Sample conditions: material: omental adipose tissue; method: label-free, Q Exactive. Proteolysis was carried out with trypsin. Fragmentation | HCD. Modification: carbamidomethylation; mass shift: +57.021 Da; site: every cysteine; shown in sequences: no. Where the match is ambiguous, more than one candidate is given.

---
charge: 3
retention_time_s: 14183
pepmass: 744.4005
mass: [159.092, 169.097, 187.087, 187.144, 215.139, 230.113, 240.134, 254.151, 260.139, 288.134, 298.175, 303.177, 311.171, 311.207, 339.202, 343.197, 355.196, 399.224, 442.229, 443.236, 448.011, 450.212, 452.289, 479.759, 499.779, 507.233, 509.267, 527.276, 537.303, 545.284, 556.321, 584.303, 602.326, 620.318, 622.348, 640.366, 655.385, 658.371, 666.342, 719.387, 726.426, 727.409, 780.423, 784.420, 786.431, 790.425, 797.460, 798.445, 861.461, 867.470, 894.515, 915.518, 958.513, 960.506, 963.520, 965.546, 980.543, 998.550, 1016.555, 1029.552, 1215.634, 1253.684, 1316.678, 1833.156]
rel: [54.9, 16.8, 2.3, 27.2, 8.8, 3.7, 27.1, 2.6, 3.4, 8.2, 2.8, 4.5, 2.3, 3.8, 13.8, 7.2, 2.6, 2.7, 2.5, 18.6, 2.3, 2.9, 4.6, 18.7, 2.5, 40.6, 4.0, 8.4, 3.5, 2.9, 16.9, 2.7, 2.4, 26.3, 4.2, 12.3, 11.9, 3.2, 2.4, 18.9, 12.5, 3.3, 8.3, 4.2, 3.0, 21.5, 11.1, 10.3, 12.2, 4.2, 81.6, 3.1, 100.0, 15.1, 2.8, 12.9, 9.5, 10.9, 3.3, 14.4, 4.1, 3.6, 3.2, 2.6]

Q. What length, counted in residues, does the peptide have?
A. Residues: 22.

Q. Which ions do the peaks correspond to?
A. 159.092 [imm W]; 169.097 [internal AP]; 187.144 [a2]; 215.139 [b2]; 230.113 [internal QT]; 240.134 [internal APA]; 260.139 [internal TW-CO]; 288.134 [internal TW]; 303.177 [y3]; 311.171 [internal APAA]; 339.202 [internal PAAV]; 343.197 [b3]; 443.236 [y5-CH4SO]; 450.212 [y4]; 452.289 [internal PAAVL]; 479.759 [y10(2+)]; 507.233 [y5]; 527.276 [b5-H2O]; 556.321 [y6-CH4SO]; 620.318 [y6]; 640.366 [b6-H2O]; 655.385 [y7-CH4SO]; 658.371 [b6]; 719.387 [y7]; 726.426 [y8-CH4SO]; 790.425 [y8]; 797.460 [y9-CH4SO]; 798.445 [b8-H2O]; 861.461 [y9]; 894.515 [y10-CH4SO]; 915.518 [b9]; 958.513 [y10]; 965.546 [y11-CH4SO]; 998.550 [b10-H2O]; 1016.555 [b10]; 1029.552 [y11]; 1215.634 [y12]; 1316.678 [y13]

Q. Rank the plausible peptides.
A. TLQTTISAVTWAPAAVLGM(ox)AGR
P(correct): 99%
Alternatives: n/a

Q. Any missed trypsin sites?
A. The peptide contains none.

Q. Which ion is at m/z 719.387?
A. The identity of the m/z 719.387 peak is y7: the last 7 residues (VLGMAGR), charge 1+.